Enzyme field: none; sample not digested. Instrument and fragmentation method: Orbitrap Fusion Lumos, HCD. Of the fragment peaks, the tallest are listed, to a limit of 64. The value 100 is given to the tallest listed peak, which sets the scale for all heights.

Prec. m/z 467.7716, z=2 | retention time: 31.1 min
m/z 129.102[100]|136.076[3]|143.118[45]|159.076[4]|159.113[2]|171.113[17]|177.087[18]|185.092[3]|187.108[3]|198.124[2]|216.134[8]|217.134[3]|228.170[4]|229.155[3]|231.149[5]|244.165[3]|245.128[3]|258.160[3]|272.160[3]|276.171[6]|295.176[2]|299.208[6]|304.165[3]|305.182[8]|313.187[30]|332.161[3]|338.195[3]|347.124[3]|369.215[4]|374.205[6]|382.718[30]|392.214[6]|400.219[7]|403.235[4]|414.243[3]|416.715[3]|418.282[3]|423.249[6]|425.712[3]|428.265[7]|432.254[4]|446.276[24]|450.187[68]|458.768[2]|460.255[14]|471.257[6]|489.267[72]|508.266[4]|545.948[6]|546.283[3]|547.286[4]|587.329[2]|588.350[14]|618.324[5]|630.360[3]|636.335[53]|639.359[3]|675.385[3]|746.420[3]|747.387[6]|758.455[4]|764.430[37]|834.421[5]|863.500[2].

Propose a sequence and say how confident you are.
AVKFPSKSA, confident

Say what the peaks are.
143.118 -> a2, 159.076 -> y2-H2O, 171.113 -> b2, 177.087 -> y2, 185.092 -> int PS, 198.124 -> int SK-H2O, 216.134 -> int SK, 217.134 -> int FP-CO, 228.170 -> int VK, 245.128 -> int FP, 276.171 -> int KF, 295.176 -> int PSK-H2O, 299.208 -> b3, 305.182 -> y3, 313.187 -> int PSK, 332.161 -> int FPS, 374.205 -> y4-H2O, 382.718 -> y7++, 392.214 -> y4, 400.219 -> int PSKS, 414.243 -> b8-H2O++, 418.282 -> a4, 423.249 -> b8++, 428.265 -> b4-H2O, 432.254 -> y8++, 446.276 -> b4, 458.768 -> prec-H2O++, 460.255 -> int KFPS, 471.257 -> y5-H2O, 489.267 -> y5, 618.324 -> y6-H2O, 630.360 -> b6, 636.335 -> y6, 746.420 -> y7-H2O, 758.455 -> b7, 764.430 -> y7, 863.500 -> y8

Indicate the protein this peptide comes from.
Intermembrane lipid transfer protein VPS13D (VPS13D, Q5THJ4), residues 3914 to 3922.

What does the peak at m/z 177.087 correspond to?
It is y2 at m/z 177.087: the last 2 residues (SA), charge 1+.

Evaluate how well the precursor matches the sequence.
Calc. m/z 467.7715, error +0.3 ppm.